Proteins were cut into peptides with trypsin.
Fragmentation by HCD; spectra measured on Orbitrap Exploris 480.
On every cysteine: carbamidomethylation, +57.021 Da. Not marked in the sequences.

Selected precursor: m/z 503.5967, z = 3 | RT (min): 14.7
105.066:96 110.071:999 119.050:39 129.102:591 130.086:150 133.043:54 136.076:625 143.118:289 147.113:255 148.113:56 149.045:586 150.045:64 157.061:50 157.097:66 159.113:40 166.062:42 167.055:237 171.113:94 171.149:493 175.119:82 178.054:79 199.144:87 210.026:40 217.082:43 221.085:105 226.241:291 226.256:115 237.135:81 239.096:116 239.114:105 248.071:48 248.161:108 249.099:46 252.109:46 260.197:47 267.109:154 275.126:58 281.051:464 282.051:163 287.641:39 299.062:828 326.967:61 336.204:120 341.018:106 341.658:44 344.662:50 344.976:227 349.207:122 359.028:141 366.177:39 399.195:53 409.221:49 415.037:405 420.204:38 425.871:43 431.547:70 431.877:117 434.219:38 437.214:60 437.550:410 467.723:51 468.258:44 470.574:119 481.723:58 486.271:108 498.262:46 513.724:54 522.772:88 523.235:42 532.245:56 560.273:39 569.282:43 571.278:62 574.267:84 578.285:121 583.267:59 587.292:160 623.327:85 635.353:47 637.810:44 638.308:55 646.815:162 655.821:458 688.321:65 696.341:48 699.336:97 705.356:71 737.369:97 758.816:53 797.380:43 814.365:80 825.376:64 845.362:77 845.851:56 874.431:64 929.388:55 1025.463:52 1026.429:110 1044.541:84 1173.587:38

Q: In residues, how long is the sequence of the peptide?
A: Length: 13 residues.

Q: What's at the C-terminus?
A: That is lysine (K).

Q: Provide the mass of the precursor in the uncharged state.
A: M = (m/z − 1.00728) × 3 = 1507.768 Da.

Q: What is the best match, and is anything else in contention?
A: VVHEGLHNHHTTK (firm)

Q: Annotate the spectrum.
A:
- 110.071: imm H
- 129.102: y1-H2O
- 130.086: y1-NH3
- 147.113: y1
- 171.149: a2
- 199.144: b2
- 248.161: y2
- 336.204: b3
- 349.207: y3
- 366.177: int. VHE
- 437.214: int. HEGL
- 437.550: y11+++
- 468.258: y4-H2O
- 470.574: y12+++
- 486.271: y4
- 522.772: y9++
- 578.285: y10-H2O++
- 587.292: y10++
- 623.327: y5
- 635.353: b6
- 646.815: y11-H2O++
- 655.821: y11++
- 705.356: y12++
- 737.369: y6
- 874.431: y7
- 1044.541: y9
- 1173.587: y10